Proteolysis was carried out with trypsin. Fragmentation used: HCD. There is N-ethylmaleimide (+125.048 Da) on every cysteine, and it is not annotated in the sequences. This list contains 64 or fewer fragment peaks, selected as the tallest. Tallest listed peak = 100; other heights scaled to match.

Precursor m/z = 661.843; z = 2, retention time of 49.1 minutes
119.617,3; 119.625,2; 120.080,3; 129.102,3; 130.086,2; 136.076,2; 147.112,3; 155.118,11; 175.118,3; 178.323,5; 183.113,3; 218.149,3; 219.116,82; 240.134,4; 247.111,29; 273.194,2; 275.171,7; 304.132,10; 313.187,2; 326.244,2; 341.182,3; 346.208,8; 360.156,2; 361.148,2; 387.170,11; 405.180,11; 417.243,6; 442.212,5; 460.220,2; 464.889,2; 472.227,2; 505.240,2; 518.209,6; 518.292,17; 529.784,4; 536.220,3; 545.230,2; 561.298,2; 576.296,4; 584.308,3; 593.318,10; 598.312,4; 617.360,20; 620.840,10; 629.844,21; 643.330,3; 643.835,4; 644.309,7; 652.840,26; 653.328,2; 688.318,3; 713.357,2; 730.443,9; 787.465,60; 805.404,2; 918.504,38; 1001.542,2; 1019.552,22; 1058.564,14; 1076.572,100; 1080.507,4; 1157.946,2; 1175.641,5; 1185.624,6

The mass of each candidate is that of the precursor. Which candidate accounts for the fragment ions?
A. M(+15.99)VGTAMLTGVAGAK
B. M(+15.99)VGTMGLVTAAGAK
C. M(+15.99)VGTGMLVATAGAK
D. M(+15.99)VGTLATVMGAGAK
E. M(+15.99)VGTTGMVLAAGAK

Option: B; peptide: M(+15.99)VGTMGLVTAAGAK. Match counts for b and y ions: 11 for A, 17 for B, 15 for C, 11 for D and 12 for E.

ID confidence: 99%
Ion assignments: y(1)-H2O at 129.102 | y(1)-NH3 at 130.086 | y(1) at 147.112 | b(2)-CH4SO at 183.113 | y(2) at 218.149 | a(2) at 219.116 | b(3)-CH4SO at 240.134 | b(2) at 247.111 | y(3) at 275.171 | b(3) at 304.132 | b(4)-CH4SO at 341.182 | y(4) at 346.208 | b(4)-H2O at 387.170 | b(4) at 405.180 | y(5) at 417.243 | b(5)-H2O at 518.209 | y(6) at 518.292 | y(12)-H2O²⁺ at 529.784 | b(5) at 536.220 | y(7) at 617.360 | p-CH4SO²⁺ at 629.844 | p-H2O²⁺ at 652.840 | p-NH3²⁺ at 653.328 | b(7)-H2O at 688.318 | y(8) at 730.443 | y(9) at 787.465 | y(10) at 918.504 | y(11)-H2O at 1001.542 | y(11) at 1019.552 | y(12)-H2O at 1058.564 | y(12) at 1076.572 | y(13) at 1175.641